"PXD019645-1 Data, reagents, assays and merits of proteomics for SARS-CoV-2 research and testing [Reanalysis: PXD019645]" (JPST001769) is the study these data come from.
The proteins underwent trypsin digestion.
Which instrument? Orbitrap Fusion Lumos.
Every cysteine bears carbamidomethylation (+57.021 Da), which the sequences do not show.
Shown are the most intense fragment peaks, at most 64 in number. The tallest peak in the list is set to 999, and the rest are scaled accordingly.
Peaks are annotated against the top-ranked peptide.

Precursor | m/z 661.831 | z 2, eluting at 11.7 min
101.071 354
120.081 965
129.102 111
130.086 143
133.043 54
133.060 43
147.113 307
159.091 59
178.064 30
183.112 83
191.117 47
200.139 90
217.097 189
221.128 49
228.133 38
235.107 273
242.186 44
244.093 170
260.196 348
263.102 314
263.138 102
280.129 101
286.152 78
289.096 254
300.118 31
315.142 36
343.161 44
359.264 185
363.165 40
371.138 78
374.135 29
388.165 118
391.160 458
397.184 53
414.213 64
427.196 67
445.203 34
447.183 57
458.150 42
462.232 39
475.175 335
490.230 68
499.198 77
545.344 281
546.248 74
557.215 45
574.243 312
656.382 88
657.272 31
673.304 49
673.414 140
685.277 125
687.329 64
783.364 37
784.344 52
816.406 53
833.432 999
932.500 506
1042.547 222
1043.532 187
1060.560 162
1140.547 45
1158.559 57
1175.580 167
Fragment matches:
m/z 101.071: immonium Q
m/z 120.081: immonium F
m/z 129.102: y1-H2O
m/z 130.086: y1-NH3
m/z 133.043: immonium C(cam)
m/z 147.113: y1
m/z 159.091: immonium W
m/z 200.139: internal QV-CO
m/z 228.133: internal QV
m/z 235.107: a2
m/z 242.186: y2-H2O
m/z 244.093: internal DQ
m/z 260.196: y2
m/z 263.102: b2
m/z 286.152: internal WV
m/z 289.096: internal CQ
m/z 315.142: internal QW
m/z 343.161: internal DQV
m/z 359.264: y3
m/z 363.165: a3
m/z 374.135: b3-NH3
m/z 388.165: internal QVC
m/z 391.160: b3
m/z 414.213: internal QWV
m/z 462.232: a4
m/z 475.175: internal CQW
m/z 490.230: b4
m/z 545.344: y4
m/z 574.243: internal VCQW
m/z 816.406: y6-NH3
m/z 833.432: y6
m/z 932.500: y7
m/z 1043.532: y8-NH3
m/z 1060.560: y8
m/z 1175.580: y9
What it could be: {"FDQVCQWVLK": "99%"}
Mods: only the fixed ones; Calculated mass: 1321.6489 Da; Order not fixed by the main ion series: C5-Q6